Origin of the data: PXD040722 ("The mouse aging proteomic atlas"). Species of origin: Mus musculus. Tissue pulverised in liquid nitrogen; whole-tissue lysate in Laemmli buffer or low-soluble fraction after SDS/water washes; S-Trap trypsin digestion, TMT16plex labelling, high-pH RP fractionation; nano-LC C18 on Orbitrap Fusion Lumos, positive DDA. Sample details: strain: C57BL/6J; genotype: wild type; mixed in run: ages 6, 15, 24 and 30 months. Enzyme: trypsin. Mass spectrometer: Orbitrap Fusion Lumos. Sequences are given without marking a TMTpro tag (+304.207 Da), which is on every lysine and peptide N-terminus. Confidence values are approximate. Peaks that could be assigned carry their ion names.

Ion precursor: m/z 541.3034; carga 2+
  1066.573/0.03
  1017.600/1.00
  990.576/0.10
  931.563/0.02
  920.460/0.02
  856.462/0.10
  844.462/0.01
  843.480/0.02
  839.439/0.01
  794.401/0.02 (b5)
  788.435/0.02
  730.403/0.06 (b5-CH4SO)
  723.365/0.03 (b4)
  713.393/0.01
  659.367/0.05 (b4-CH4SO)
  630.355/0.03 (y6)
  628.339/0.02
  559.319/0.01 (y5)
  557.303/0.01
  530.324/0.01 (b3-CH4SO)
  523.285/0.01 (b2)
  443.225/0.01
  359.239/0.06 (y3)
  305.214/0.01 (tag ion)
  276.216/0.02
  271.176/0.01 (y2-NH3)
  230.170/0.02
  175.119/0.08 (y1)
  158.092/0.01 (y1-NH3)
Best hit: M(+15.99)AAEALR
How sure: 0.90
Modifications: oxidation on M1
Molecular formula: C39[13C]7H81N11[15N]2O14S
Monoisotopic mass: 1080.5922 Da
Error: +0.0 ppm
Backbone bonds with an ion: 5 of 6
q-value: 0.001
Neutral mass: 1080.592 Da
Residues whose order the peaks leave open: A3-E4